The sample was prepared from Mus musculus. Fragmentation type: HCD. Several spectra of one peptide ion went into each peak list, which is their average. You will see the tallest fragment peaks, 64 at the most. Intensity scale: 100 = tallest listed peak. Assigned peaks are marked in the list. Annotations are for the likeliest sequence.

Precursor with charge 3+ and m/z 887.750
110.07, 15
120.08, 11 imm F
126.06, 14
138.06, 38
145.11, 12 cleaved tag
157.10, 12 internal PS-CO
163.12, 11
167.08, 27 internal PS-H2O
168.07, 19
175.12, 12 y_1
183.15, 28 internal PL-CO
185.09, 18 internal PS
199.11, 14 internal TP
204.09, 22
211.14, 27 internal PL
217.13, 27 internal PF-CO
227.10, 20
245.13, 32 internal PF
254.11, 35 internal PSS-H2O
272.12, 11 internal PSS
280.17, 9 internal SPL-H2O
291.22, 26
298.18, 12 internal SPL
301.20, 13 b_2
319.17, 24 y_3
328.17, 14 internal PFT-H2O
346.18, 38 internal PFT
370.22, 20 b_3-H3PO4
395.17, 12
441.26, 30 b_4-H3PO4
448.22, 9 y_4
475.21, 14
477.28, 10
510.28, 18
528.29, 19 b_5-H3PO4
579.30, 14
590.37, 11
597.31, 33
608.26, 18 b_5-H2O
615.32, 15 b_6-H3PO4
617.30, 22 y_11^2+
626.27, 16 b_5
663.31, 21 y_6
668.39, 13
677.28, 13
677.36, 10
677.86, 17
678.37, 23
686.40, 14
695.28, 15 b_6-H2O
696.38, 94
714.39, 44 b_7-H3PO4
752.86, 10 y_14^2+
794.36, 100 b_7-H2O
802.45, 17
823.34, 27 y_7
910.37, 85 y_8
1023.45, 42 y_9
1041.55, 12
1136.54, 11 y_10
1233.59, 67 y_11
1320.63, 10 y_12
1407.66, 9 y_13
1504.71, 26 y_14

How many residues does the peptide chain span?
Residues: 24.

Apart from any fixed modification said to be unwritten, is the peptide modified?
Yes, record an iTRAQ 4-plex tag on the N-terminus, phosphorylation on S3 and carbamidomethylation on C18.

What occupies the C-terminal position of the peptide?
Arginine [R].

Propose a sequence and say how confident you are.
(itraq4)-GVS(ph)ASSVPFTPSSPLLSC(cam)SQEGSR, probability 0.99

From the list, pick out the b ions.
b2 and b5.

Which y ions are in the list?
y1, y3, y4, y6, y7, y8, y9, y10, y11, y12, y13 and y14.